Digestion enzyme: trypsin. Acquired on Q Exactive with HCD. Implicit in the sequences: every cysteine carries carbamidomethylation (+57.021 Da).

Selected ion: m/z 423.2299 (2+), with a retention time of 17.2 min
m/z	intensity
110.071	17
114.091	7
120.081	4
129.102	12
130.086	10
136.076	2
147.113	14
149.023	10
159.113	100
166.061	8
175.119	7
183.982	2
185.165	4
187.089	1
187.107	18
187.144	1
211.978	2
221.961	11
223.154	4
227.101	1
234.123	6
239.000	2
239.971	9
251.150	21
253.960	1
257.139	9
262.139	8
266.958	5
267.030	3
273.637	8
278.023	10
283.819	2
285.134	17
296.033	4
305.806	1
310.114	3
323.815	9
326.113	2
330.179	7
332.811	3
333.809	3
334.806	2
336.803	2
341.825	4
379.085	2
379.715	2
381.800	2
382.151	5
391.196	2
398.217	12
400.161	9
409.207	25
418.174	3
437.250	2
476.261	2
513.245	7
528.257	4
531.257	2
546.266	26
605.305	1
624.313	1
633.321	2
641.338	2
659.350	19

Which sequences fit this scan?
- SVIHFDK (99%)

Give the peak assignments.
159.113 -> a(2) | 546.266 -> y(4) | 409.207 -> y(3) | 251.150 -> int(IH) | 659.350 -> y(5) | 187.107 -> b(2) | 110.071 -> imm H | 285.134 -> int(HF) | 147.113 -> y(1) | 398.217 -> int(IHF) | 129.102 -> y(1)-18 | 130.086 -> y(1)-17 | 400.161 -> int(HFD) | 257.139 -> int(HF-28) | 273.637 -> y(4)^2 | 262.139 -> y(2) | 513.245 -> int(IHFD) | 330.179 -> y(5)^2 | 528.257 -> y(4)-18 | 120.081 -> imm F | 223.154 -> int(IH-28) | 437.250 -> b(4) | 641.338 -> y(5)-18 | 391.196 -> y(3)-18 | 379.715 -> y(6)^2

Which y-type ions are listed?
y1, y2, y3, y4, y5 and y6.

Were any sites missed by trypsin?
Zero.

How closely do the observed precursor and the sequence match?
Computed m/z 423.2294, giving +1.1 ppm error.